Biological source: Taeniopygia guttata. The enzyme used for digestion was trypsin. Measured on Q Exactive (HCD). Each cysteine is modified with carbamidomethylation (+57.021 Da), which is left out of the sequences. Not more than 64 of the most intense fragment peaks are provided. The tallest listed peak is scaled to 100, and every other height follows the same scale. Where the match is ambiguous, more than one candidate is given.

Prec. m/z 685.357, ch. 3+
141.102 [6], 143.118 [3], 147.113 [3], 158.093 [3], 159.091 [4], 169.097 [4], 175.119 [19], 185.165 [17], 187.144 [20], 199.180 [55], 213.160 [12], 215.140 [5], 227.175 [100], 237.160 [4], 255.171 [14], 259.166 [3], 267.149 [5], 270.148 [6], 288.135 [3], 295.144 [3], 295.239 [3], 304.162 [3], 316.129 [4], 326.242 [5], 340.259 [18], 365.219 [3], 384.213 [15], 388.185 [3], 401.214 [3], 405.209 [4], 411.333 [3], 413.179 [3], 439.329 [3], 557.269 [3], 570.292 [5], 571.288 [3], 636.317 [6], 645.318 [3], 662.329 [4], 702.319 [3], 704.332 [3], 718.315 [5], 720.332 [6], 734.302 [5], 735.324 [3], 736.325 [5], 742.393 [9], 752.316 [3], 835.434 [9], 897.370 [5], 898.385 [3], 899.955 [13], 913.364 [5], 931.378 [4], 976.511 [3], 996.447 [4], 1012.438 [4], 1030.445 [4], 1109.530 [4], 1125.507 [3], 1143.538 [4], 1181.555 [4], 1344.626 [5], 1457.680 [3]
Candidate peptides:
#1 TIPATILYEDDKCLVFR (fairly confident)
Calculated monoisotopic mass: 2053.0554 Da | Explained intensity: 12% | Bond coverage: 4 of 16 | Organism: Taeniopygia guttata | Observed mass: 2053.049 Da | Stretches of unproven order: T1-I2, P3-L7, E9-F16
Peak labels: 187.144 a2, 175.119 y1, 1344.626 y10, 215.140 b2, 1181.555 y9, 365.219 b4-H2O, 158.093 y1-NH3